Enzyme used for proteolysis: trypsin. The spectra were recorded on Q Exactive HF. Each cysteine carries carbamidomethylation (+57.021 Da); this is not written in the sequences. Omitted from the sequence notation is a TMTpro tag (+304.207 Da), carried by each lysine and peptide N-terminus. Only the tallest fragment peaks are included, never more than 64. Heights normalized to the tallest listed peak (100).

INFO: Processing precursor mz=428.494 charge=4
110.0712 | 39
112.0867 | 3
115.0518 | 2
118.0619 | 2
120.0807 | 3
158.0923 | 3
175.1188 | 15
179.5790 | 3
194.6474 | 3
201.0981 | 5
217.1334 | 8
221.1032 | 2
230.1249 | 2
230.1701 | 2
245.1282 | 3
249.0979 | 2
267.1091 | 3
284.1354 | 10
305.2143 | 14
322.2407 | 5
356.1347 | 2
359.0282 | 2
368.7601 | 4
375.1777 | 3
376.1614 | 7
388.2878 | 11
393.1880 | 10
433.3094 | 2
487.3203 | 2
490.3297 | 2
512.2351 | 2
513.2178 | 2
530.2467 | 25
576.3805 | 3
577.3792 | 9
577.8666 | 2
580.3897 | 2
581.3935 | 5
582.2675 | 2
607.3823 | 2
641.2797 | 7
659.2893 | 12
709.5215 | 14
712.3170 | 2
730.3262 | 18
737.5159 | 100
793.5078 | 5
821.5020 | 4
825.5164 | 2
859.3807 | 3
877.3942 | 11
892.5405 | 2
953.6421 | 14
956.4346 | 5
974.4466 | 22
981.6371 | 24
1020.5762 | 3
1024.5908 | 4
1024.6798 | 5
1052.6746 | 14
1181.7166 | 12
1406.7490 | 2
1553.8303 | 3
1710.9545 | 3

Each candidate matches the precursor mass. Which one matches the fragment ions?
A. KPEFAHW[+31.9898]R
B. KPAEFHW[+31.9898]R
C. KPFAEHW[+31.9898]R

Candidate C, KPFAEHW[+31.9898]R.

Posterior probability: 0.90
Fragment ions:
  110.07 imm(H)
  112.09 imm(R-NH3)
  120.08 imm(F)
  158.09 y1-NH3
  175.12 y1
  217.13 internal-PF-CO
  245.13 internal-PF
  249.10 internal-EH-H2O
  267.11 internal-EH
  305.21 cleaved tag
  356.13 internal-HW[+31.9898]
  375.18 y2-H2O
  376.16 y2-NH3
  393.19 y2
  512.24 y3-H2O
  513.22 y3-NH3
  530.25 y3
  582.27 internal-PFAEH
  641.28 y4-H2O
  659.29 y4
  709.52 a1
  712.32 y5-H2O
  730.33 y5
  737.52 b1
  859.38 y6-H2O
  877.39 y6
  953.64 a3
  956.43 y7-H2O
  974.45 y7
  981.64 b3
  1024.68 a4
  1052.67 b4
  1181.72 b5
  1710.95 precursor